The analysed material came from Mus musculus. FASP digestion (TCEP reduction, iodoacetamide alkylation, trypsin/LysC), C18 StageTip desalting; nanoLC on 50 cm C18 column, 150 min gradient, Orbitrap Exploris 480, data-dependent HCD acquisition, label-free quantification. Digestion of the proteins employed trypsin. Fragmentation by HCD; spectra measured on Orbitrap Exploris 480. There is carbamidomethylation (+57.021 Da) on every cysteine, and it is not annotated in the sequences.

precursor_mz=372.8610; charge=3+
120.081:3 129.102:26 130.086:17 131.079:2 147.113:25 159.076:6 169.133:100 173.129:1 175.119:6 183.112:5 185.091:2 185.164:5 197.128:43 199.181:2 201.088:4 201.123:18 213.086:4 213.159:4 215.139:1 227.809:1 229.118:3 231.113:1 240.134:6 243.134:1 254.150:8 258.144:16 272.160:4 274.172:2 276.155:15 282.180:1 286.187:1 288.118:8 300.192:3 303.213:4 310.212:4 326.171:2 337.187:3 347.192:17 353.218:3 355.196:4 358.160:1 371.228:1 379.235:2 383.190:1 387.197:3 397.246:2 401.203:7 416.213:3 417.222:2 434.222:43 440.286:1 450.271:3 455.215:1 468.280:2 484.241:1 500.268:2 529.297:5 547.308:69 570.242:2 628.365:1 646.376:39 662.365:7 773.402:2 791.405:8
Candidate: PDLEDLMKR (prob. 85%)
Formula: C47H81N13O16S | Mass error: -3.0 ppm | Bonds covered: 6 of 8 | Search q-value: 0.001 | Source protein: Glyoxalase domain-containing protein 4 (Glod4, Q9CPV4) | Protein's organism: Mus musculus | Measured neutral mass: 1115.561 Da | Peptide ends: one end was not made by the enzyme | Order not shown by the fragments: P1-D2, L6-M7
Fragment assignments:
120.081 3 unknown
129.102 26 unknown
130.086 17 unknown
131.079 2 unknown
147.113 25 unknown
159.076 6 unknown
169.133 100 unknown
173.129 1 unknown
175.119 6 y1
183.112 5 unknown
185.091 2 a2
185.164 5 unknown
197.128 43 unknown
199.181 2 unknown
201.088 4 unknown
201.123 18 unknown
213.086 4 b2
213.159 4 unknown
215.139 1 unknown
227.809 1 unknown
229.118 3 unknown
231.113 1 unknown
240.134 6 unknown
243.134 1 unknown
254.150 8 unknown
258.144 16 unknown
272.160 4 unknown
274.172 2 y4^2+
276.155 15 unknown
282.180 1 unknown
286.187 1 y2-NH3
288.118 8 unknown
300.192 3 unknown
303.213 4 y2
310.212 4 unknown
326.171 2 b3
337.187 3 unknown
347.192 17 unknown
353.218 3 unknown
355.196 4 unknown
358.160 1 unknown
371.228 1 unknown
379.235 2 unknown
383.190 1 unknown
387.197 3 y6-H2O^2+
397.246 2 unknown
401.203 7 unknown
416.213 3 unknown
417.222 2 y3-NH3
434.222 43 unknown
440.286 1 unknown
450.271 3 unknown
455.215 1 b4
468.280 2 unknown
484.241 1 unknown
500.268 2 unknown
529.297 5 unknown
547.308 69 unknown
570.242 2 b5
628.365 1 unknown
646.376 39 unknown
662.365 7 y5
773.402 2 y6-H2O
791.405 8 y6